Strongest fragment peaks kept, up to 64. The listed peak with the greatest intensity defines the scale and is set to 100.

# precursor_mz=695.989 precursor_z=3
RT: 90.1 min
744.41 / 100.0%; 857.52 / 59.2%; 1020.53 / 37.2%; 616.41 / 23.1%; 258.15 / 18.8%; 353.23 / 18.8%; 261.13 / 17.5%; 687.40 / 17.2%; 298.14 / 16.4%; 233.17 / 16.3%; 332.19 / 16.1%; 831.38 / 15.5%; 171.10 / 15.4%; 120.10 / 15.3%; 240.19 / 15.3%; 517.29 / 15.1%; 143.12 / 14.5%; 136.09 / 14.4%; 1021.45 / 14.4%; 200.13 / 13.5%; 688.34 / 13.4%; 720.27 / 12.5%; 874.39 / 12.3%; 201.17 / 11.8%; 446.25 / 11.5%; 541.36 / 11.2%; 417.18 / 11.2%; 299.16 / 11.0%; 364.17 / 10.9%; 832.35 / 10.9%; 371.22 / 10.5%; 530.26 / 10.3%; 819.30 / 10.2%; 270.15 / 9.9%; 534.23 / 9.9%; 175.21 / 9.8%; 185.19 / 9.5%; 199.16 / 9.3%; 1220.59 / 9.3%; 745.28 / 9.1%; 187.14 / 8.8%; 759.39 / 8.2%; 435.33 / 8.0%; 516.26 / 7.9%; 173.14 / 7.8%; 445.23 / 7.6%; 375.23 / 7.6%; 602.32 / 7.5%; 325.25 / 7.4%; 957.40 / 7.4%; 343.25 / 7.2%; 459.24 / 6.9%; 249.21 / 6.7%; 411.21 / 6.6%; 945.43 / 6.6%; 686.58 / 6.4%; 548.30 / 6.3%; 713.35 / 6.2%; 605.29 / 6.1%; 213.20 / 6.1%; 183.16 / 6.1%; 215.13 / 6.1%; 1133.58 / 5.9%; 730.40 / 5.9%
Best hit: [Delta:H(2)C(2)]-YAALC[Carbamidomethyl]DVFVM[Oxidation]DAFGTAHR
How sure: fairly high
Modified residues: an acetaldehyde adduct on the N-terminus, carbamidomethylation on C5 and oxidation on M10; Monoisotopic mass: 2084.9448 Da; Backbone bonds with an ion: 11 of 17; Neutral mass: 2084.945 Da; Order not fixed by the main ion series: Y1-A2, F8-M10, G14-H17
Explained peaks: {"F immonium": 120.10, "Y immonium": 136.09, "y1": 175.21, "a2": 233.17, "b2": 261.13, "b3": 332.19, "b4": 445.23, "y5": 541.36, "b5": 605.29, "y6": 688.34, "b6": 720.27, "y7": 759.39, "b7": 819.30, "y8": 874.39}

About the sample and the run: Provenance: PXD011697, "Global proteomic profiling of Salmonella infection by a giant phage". The origin of the sample is Salmonella phage SPN3US. The enzyme used for digestion was trypsin. Spectra were acquired on Orbitrap Fusion Lumos. Fragment masses are of low resolution, good to about 0.5 m/z.